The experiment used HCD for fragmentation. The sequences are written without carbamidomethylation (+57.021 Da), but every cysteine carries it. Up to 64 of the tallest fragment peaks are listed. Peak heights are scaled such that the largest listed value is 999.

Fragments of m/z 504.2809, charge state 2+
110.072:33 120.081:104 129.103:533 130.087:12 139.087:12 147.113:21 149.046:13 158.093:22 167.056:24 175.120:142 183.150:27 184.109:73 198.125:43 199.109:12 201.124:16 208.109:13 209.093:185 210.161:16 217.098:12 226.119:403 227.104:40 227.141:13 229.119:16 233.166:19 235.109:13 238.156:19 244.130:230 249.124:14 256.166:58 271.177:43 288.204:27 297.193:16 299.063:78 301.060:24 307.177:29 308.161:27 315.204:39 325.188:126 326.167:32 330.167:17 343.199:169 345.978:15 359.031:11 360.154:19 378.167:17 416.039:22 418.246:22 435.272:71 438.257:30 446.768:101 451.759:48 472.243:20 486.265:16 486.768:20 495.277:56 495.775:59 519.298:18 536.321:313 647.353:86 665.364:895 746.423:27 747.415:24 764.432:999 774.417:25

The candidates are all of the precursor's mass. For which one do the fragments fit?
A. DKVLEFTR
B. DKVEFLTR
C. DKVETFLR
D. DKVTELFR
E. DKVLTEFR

C
The b and y ions that match come to 6 for A, 8 for B, 10 for C, 7 for D and 6 for E.

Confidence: very high, 99%
Peak labels: 120.081: Imm-F, 158.093: y1-NH3, 175.120: y1, 201.124: VE-CO internal, 226.119: b2-H2O, 227.104: b2-NH3, 229.119: VE internal, 244.130: b2, 249.124: TF internal, 271.177: y2-NH3, 288.204: y2, 315.204: a3, 325.188: b3-H2O, 330.167: VET internal, 343.199: b3, 360.154: ETF-H2O internal, 378.167: ETF internal, 418.246: y3-NH3, 435.272: y3, 438.257: y7-NH3(2+), 446.768: y7(2+), 472.243: b4, 495.277: precursor-H2O(2+), 495.775: precursor-H2O(2+) 13C, 519.298: y4-NH3, 536.321: y4, 647.353: y5-H2O, 665.364: y5, 746.423: y6-H2O, 764.432: y6